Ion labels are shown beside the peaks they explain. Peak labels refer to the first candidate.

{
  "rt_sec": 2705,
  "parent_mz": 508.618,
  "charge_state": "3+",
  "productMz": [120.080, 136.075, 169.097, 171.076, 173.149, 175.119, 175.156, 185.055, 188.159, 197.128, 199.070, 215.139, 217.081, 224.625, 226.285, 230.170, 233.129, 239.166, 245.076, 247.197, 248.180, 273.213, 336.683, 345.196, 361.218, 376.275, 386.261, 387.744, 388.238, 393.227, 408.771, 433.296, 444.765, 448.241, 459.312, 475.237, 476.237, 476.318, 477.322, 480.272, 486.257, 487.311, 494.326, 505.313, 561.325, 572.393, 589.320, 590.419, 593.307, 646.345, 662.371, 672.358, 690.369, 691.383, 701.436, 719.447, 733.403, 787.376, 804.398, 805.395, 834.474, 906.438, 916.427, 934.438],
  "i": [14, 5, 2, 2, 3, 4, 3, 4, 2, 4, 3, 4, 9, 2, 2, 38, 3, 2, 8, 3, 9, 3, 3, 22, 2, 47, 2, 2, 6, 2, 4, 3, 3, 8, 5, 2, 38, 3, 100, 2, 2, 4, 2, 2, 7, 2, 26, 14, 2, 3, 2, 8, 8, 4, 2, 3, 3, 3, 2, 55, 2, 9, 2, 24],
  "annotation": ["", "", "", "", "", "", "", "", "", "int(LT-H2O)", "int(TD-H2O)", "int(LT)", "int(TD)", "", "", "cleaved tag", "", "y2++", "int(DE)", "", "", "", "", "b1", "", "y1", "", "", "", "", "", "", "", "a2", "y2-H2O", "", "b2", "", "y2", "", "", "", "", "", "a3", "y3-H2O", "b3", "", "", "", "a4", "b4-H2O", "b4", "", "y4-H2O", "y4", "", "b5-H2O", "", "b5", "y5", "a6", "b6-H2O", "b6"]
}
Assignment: (+229.16)-DMLTDEITK(+229.16)
Estimated probability: 99%
PTMs: a TMT 6/10/11-plex tag on the N-terminus and a TMT 6/10/11-plex tag on K9
Elemental formula: C60[13C]8H116N12[15N]2O22S
Calculated monoisotopic mass: 1522.8318 Da
Matched intensity: 77%
Bonds covered: 8 of 8
Organism: Homo sapiens
Precursor neutral mass: 1522.832 Da

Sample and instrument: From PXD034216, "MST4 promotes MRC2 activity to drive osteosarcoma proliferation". The sample is from Homo sapiens. Sample details: strain: SaOS-2; material: osteosarcoma cells; tmt mix: MST4 overexpression and empty vector control, three replicates each. Proteins were subjected to digestion with trypsin. MS2 spectra: HCD, acquired on Orbitrap Fusion.